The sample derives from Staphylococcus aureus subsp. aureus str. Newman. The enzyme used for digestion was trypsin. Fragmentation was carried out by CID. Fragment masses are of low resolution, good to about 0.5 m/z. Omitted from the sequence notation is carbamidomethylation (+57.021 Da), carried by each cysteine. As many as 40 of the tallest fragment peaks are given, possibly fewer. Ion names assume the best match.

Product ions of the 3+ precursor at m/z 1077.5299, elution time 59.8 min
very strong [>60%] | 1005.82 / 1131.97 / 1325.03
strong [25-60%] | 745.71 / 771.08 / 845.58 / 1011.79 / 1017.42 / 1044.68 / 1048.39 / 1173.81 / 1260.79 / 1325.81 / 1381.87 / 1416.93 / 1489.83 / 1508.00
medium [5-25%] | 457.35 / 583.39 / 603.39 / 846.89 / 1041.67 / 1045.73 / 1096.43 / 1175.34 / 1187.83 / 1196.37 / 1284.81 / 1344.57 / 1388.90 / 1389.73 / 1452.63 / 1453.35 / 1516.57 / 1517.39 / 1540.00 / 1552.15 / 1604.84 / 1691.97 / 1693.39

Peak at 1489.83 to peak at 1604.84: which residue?
The difference is 115.01, which corresponds to aspartate (D), residue mass 115.03.

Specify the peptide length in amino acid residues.
A total of 30 residues.

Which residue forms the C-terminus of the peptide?
Lysine, K.

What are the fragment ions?
603.39: y5
845.58: y7
1044.68: y9
1173.81: y10
1388.90: y12
1489.83: y13
745.71: y13²⁺
1604.84: y14
1691.97: y15
846.89: y15²⁺
1017.42: y18²⁺
1096.43: y20²⁺
1131.97: y21²⁺
1196.37: y22²⁺
1260.79: y23²⁺
1325.03: y24²⁺
1416.93: y26²⁺
1452.63: y27²⁺
1516.57: y28²⁺
583.39: b6
1540.00: b15
457.35: y4-H2O
1284.81: y11-NH3 or a13
1045.73: y9 13C
1389.73: y12 13C

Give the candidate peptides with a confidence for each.
AQQAAIKEEASANNLSDTSQEAQEIQEAKK, 99%

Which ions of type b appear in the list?
b6 and b15.

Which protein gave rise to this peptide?
Uncharacterized protein (NWMN_1631, A0A0H3KH29), residues 155 to 184.

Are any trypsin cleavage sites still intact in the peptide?
It contains 2, located after K7 and K29.